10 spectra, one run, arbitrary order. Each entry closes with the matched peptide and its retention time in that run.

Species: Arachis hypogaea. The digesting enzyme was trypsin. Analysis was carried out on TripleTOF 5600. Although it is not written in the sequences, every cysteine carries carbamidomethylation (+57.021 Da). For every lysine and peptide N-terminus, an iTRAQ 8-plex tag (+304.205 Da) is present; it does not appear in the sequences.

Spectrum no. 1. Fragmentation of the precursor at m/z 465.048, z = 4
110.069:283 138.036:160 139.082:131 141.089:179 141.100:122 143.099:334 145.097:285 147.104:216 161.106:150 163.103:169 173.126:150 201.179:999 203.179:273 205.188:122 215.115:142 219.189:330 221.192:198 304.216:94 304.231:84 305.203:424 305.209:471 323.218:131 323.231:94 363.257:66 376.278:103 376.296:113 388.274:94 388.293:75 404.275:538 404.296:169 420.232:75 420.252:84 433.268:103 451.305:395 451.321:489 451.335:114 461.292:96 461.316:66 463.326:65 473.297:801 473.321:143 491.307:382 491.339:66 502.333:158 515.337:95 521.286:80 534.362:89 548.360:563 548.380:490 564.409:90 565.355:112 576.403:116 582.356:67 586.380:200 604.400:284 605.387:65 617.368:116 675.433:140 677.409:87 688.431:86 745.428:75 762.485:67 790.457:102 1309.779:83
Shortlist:
  VSLADSKPK (almost certain)
Matched peaks: 473.297 = b(2)-H2O; 404.275 = b(1); 548.380 = y(2); 451.321 = y(1); 491.307 = b(2); 604.400 = b(3); 586.380 = b(3)-H2O; 675.433 = b(4); 576.403 = a(3); 790.457 = b(5); 534.362 = y(4) 2+; 1309.779 = b(7); 463.326 = a(2)
RT: 8.5 min

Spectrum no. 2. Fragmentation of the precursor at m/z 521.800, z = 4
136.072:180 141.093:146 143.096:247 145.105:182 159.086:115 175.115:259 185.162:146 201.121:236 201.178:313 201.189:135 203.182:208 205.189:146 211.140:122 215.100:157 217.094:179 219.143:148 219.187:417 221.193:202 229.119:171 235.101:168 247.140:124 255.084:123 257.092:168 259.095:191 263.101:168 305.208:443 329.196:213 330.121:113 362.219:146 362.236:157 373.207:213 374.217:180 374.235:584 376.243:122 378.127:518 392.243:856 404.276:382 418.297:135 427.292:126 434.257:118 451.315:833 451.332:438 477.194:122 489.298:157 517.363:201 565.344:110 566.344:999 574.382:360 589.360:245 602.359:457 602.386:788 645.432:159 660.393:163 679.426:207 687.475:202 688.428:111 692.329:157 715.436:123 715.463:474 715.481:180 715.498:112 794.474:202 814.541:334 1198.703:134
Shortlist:
  SPIIVFDDVDIDK (almost certain)
Matched peaks: 566.344 = y(2); 392.243 = b(1); 451.315 = y(1); 602.386 = b(3); 378.127 = internal-FDD; 715.463 = b(4); 574.382 = a(3); 814.541 = b(5); 679.426 = y(3); 489.298 = b(2); 477.194 = internal-VFDD
RT: 40.8 min

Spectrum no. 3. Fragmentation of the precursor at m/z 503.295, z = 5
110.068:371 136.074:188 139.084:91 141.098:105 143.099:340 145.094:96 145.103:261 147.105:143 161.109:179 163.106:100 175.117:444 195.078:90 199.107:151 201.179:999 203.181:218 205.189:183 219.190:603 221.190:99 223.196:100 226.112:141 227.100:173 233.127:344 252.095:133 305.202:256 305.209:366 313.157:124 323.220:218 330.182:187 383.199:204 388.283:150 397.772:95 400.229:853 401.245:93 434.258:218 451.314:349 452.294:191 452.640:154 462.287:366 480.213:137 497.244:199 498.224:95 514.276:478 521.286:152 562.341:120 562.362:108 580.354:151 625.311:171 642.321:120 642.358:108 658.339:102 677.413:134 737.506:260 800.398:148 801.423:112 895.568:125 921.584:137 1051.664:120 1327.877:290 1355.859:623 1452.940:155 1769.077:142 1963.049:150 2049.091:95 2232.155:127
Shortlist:
  KGEKPPYGTQNPQR (almost certain)
Matched peaks: 400.229 = y(3); 1355.859 = b(4); 514.276 = y(4); 175.117 = y(1); 305.209 = intact tag; 462.287 = b(3) 2+; 1327.877 = a(4); 737.506 = b(1); 383.199 = y(3)-NH3; 497.244 = y(4)-NH3; 136.074 = Imm-Y; 625.311 = y(5)-NH3; 1452.940 = b(5); 800.398 = y(7); 895.568 = a(3); 313.157 = y(5)-NH3 2+; 642.321 = y(5); 397.772 = b(2) 2+
RT: 4.4 min

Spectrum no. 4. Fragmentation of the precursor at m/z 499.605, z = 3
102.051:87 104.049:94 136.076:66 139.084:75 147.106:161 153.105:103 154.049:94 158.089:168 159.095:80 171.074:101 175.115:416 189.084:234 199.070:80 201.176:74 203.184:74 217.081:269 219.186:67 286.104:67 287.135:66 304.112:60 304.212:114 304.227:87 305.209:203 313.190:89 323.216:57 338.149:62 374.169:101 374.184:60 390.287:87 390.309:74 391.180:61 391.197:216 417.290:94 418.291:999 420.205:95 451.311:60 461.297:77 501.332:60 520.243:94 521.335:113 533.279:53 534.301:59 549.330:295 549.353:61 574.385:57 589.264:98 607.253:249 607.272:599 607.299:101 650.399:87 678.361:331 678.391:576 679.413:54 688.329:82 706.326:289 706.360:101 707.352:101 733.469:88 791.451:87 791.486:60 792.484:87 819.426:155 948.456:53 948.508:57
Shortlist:
  LMELVSESER (almost certain)
Matched peaks: 418.291 = b(1); 607.272 = y(5); 678.391 = b(3); 549.330 = b(2); 706.326 = y(6); 217.081 = internal-SE; 391.197 = y(3); 819.426 = y(7); 521.335 = a(2); 374.169 = y(3)-NH3; 589.264 = y(5)-H2O; 520.243 = y(4); 791.451 = b(4); 688.329 = y(6)-H2O; 199.070 = internal-SE-H2O; 390.309 = a(1); 286.104 = internal-SES-H2O; 287.135 = y(2)-NH3; 304.112 = internal-SES; 948.456 = y(8)
RT: 41.4 min

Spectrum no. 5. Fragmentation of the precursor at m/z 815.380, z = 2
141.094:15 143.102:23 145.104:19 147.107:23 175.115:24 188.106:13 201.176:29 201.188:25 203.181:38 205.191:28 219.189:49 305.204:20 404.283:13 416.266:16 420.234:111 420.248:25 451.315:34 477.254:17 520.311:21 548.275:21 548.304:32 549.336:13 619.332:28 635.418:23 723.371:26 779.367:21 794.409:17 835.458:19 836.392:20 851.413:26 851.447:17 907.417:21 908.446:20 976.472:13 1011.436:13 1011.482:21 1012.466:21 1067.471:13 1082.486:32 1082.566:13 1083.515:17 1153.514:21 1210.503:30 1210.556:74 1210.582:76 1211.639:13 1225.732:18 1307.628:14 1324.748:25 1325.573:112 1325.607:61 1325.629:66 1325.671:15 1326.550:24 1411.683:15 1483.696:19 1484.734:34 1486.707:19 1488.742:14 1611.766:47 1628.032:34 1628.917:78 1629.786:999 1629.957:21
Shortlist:
  DGAACGACFQIR (almost certain)
Matched peaks: 1629.786 = precursor; 1325.573 = b(10)-NH3; 420.234 = b(1); 1210.556 = y(11); 548.304 = b(3); 1082.486 = y(9); 619.332 = b(4); 851.413 = y(7); 723.371 = y(5); 779.367 = b(5); 907.417 = b(7); 1153.514 = y(10); 520.311 = a(3); 836.392 = b(6); 794.409 = y(6); 477.254 = b(2); 416.266 = y(3); 1011.436 = y(8); 1067.471 = b(8)
RT: 12.6 min

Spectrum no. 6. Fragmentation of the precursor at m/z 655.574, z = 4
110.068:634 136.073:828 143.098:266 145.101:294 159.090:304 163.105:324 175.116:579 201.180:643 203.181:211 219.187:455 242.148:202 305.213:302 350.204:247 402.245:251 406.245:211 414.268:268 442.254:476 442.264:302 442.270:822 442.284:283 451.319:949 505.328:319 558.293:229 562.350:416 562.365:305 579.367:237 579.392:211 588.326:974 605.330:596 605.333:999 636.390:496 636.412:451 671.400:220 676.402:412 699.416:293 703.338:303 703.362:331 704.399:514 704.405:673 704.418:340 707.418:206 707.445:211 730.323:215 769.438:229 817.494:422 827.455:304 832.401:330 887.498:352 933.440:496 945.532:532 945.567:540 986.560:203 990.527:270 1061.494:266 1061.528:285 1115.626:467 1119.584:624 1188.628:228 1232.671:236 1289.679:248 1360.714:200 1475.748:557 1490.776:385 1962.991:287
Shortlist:
  HYVIQAGDNQGAGATEDWNLR (almost certain)
Matched peaks: 605.333 = b(2); 588.326 = y(4); 136.073 = Imm-Y; 442.270 = b(1); 704.405 = b(3); 175.116 = y(1); 945.532 = b(5); 933.440 = y(7); 817.494 = b(4); 676.402 = a(3); 703.362 = y(5); 832.401 = y(6); 159.090 = Imm-W; 305.213 = intact tag; 1061.494 = y(9); 402.245 = y(3); 1188.628 = b(8)
RT: 20.8 min

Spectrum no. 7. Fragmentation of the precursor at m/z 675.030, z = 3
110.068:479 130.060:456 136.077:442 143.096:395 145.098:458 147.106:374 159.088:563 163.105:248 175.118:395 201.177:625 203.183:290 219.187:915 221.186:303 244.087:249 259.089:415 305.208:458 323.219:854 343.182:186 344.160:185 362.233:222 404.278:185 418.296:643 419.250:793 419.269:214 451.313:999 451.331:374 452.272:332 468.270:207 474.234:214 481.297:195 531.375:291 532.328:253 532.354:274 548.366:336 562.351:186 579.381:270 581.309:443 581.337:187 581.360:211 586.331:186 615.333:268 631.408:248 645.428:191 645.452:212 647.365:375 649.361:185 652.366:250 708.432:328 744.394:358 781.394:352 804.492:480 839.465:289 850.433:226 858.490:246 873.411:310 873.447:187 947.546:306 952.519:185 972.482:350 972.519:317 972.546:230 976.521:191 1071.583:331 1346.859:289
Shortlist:
  YFEEVVLMEQK (almost certain)
Matched peaks: 451.313 = y(1); 136.077 = Imm-Y; 744.394 = b(3); 972.482 = b(5); 1071.583 = b(6); 708.432 = y(3); 839.465 = y(4); 579.381 = y(2); 615.333 = b(2); 468.270 = b(1); 873.447 = b(4); 562.351 = y(2)-NH3
RT: 44.0 min

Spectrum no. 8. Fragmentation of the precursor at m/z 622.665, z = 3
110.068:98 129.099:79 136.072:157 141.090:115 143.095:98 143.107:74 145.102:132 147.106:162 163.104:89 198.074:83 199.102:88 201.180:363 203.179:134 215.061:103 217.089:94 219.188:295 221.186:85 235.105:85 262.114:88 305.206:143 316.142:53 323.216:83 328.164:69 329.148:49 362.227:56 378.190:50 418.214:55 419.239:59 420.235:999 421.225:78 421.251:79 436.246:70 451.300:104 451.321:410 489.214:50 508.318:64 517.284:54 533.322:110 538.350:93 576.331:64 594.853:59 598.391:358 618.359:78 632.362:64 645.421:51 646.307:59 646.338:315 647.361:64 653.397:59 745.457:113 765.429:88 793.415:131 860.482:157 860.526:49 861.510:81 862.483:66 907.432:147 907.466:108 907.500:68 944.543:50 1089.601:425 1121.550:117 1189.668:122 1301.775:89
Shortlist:
  DPEFNVDFFK (almost certain)
Matched peaks: 420.235 = b(1); 451.321 = y(1); 598.391 = y(2); 646.338 = b(3); 860.482 = y(4); 907.432 = b(5); 793.415 = b(4); 1121.550 = b(7); 745.457 = y(3); 517.284 = b(2); 329.148 = internal-NVD
RT: 39.6 min

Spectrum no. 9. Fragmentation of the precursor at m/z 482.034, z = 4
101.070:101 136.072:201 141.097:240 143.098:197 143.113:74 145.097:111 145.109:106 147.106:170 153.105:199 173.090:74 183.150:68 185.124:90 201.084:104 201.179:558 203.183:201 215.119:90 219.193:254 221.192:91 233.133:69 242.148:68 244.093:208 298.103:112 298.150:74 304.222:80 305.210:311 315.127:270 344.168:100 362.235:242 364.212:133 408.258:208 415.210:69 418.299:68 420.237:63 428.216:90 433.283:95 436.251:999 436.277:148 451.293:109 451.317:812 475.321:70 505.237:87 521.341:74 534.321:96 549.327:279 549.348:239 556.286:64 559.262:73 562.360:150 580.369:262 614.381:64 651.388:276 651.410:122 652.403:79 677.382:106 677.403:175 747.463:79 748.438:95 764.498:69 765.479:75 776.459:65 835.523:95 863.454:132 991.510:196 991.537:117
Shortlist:
  MLQADQVALAEK (almost certain)
Matched peaks: 436.251 = b(1); 451.317 = y(1); 305.210 = intact tag; 549.327 = b(2); 651.388 = y(3); 315.127 = internal-QAD; 580.369 = y(2); 408.258 = a(1); 991.510 = b(6); 677.403 = b(3); 562.360 = y(2)-H2O; 863.454 = b(5); 101.070 = Imm-Q; 748.438 = b(4); 835.523 = y(5); 747.463 = y(4)-NH3; 521.341 = a(2)
RT: 25.5 min

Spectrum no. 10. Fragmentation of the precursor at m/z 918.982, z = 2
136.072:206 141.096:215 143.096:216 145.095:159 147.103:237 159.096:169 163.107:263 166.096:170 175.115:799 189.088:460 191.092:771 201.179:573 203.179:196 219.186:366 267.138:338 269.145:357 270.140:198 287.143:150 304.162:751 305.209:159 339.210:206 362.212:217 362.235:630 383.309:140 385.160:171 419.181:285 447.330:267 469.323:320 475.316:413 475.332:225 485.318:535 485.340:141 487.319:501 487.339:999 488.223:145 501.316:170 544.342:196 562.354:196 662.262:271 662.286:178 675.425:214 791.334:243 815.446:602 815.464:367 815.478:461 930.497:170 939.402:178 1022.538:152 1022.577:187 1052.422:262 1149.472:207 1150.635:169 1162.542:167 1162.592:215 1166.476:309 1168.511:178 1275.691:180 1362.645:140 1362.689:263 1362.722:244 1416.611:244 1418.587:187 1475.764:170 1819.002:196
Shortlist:
  GISLTMDQWNVLR (almost certain)
Matched peaks: 362.235 = b(1); 815.446 = y(6); 475.316 = b(2); 447.330 = a(2); 1362.689 = y(11); 675.425 = b(4); 562.354 = b(3); 544.342 = b(3)-H2O; 501.316 = y(4); 1475.764 = y(12); 930.497 = y(7); 1022.538 = b(7)
RT: 45.0 min